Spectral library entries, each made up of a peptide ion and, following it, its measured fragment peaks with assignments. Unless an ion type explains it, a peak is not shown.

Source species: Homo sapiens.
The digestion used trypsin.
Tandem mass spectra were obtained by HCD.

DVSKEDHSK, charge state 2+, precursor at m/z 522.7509
{110.072, 3} <imm(H)>
{129.102, 34} <y1-H2O>
{130.086, 4} <y1-NH3>
{147.113, 6} <y1>
{187.108, 100} <a2>
{215.103, 21} <b2>
{216.134, 21} <y2-H2O>
{225.097, 8} <internal-HS>
{234.144, 20} <y2>
{353.193, 15} <y3-H2O>
{363.183, 2} <y6-H2O++>
{371.203, 21} <y3>
{406.182, 3} <b7++>
{406.698, 21} <y7-H2O++>
{415.703, 35} <y7++>
{456.231, 6} <y8-H2O++>
{460.204, 6} <internal-SKED>
{465.237, 11} <y8++>
{486.230, 5} <y4>
{513.745, 25} <p-H2O++>
{541.265, 2} <b5-H2O>
{597.263, 27} <y5-H2O>
{615.272, 23} <y5>
{674.299, 11} <b6>
{725.349, 6} <y6-H2O>
{743.371, 11} <y6>
{783.365, 3} <a7>
{793.343, 3} <b7-H2O>
{811.358, 8} <b7>
{812.387, 15} <y7-H2O>
{830.398, 46} <y7>
{880.371, 3} <b8-H2O>
{898.387, 6} <b8>
Posterior probability: 99%

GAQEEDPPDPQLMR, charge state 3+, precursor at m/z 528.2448
{129.066, 7} <b2>
{175.120, 10} <y1>
{185.093, 6} <internal-DP-CO>
{213.088, 18} <internal-DP>
{226.119, 8} <internal-PQ>
{245.077, 3} <internal-ED>
{257.126, 8} <b3>
{258.109, 6} <internal-QE>
{306.160, 6} <y2>
{310.141, 31} <internal-DPP>
{314.169, 7} <y5-NH3++>
{322.682, 37} <y5++>
{339.204, 3} <internal-PQL>
{369.142, 3} <b4-NH3>
{386.169, 4} <b4>
{419.245, 15} <y3>
{425.168, 3} <internal-DPPD>
{428.721, 7} <y7++>
{477.249, 34} <y8++>
{502.182, 5} <internal-QEED>
{515.210, 4} <b5>
{530.275, 5} <y4-NH3>
{547.303, 14} <y4>
{612.225, 7} <b6-H2O>
{613.212, 4} <b6-NH3>
{627.334, 4} <y5-NH3>
{630.232, 6} <b6>
{644.357, 100} <y5>
{727.291, 5} <b7>
{759.384, 10} <y6>
{856.437, 21} <y7>
{939.372, 2} <b9>
{953.495, 6} <y8>
Posterior probability: 99%

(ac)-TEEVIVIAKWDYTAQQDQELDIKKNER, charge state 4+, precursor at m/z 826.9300
{136.076, 38} <imm(Y)>
{175.120, 13} <y1>
{185.166, 20} <internal-VI-CO>
{200.140, 17} <internal-AK>
{213.161, 22} <internal-VI>
{241.083, 12} <internal-EE-H2O>
{255.099, 50} <b2-H2O>
{259.094, 52} <internal-EE>
{273.109, 19} <b2>
{394.245, 9} <y6++>
{402.153, 100} <b3>
{418.206, 13} <y3>
{501.221, 83} <b4>
{546.302, 21} <y4>
{614.307, 39} <b5>
{628.342, 9} <y10-NH3++>
{636.850, 13} <y10++>
{674.404, 26} <y5>
{694.368, 17} <y11++>
{713.379, 23} <b6>
{749.886, 14} <y12-NH3++>
{758.395, 19} <y12++>
{787.487, 22} <y6>
{803.406, 17} <y19+++>
{813.422, 9} <y13-H2O++>
{813.915, 29} <y13-NH3++>
{822.425, 24} <y13++>
{857.944, 34} <y14++>
{864.777, 18} <y21+++>
{865.114, 34} <y21+++ M+1>
{897.799, 25} <y22+++>
{898.137, 47} <y22+++ M+1>
{902.519, 21} <y7>
{908.468, 33} <y15++>
{935.503, 32} <y23+++>
{935.831, 62} <y23+++ M+1>
{968.525, 13} <y24+++>
{990.001, 24} <y16++>
{1015.599, 11} <y8>
{1047.515, 26} <y17++>
{1132.048, 9} <y18-NH3++>
{1140.555, 40} <y18++>
{1144.634, 10} <y9>
{1240.126, 13} <y20++>
{1272.701, 9} <y10>
{1326.707, 13} <b11>
Posterior probability: 99%

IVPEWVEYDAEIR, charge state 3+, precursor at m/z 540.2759
{102.055, 23} <imm(E)>
{136.076, 100} <imm(Y)>
{158.092, 17} <y1-NH3>
{159.092, 26} <imm(W)>
{175.120, 68} <y1>
{185.165, 76} <a2>
{213.160, 19} <b2>
{271.177, 13} <y2-NH3>
{288.203, 67} <y2>
{413.183, 45} <internal-PEW>
{415.195, 6} <internal-EWV>
{417.244, 14} <y3>
{488.284, 62} <y4>
{512.250, 8} <internal-VPEW>
{603.310, 45} <y5>
{766.379, 62} <y6>
{895.407, 24} <y7>
{994.487, 12} <y8>
{1180.563, 13} <y9>
Posterior probability: 99%